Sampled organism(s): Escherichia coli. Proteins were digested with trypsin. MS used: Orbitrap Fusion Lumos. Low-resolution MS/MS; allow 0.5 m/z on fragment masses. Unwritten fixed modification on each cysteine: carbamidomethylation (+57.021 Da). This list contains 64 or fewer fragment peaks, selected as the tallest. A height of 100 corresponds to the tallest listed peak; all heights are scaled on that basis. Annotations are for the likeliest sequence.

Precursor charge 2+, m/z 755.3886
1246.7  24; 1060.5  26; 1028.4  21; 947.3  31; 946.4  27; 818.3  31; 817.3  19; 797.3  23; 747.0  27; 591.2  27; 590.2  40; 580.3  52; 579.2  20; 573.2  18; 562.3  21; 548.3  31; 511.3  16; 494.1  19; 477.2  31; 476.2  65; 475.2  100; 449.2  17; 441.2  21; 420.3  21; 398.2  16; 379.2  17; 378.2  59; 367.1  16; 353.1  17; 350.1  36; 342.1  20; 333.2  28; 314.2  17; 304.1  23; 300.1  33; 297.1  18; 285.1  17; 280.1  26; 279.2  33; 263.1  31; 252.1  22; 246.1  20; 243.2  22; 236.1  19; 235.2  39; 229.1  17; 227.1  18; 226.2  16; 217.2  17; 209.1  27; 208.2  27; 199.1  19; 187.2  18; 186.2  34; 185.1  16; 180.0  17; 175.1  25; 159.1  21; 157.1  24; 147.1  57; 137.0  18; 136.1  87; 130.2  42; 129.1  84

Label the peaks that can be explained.
147.1: y1 +K
246.1: y2 +V
333.2: y3 +S
420.3: y4 +S
548.3: y6 +AG
1028.4: y10
226.2: b2 +QP
297.1: b3 +A
129.1: y1-H2O
229.1: y2-NH3
208.2: b2-H2O
279.2: b3-H2O
579.2: b6-H2O
580.3: b6-NH3
797.3: b8-H2O
1246.7: b13-H2O

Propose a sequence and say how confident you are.
#1 QPAGKDFAFAGSSVK: secure

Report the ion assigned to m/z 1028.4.
m/z 1028.4 is due to y10, that is, the last 10 residues (DFAFAGSSVK), charge 1+.

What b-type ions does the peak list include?
b2 and b3.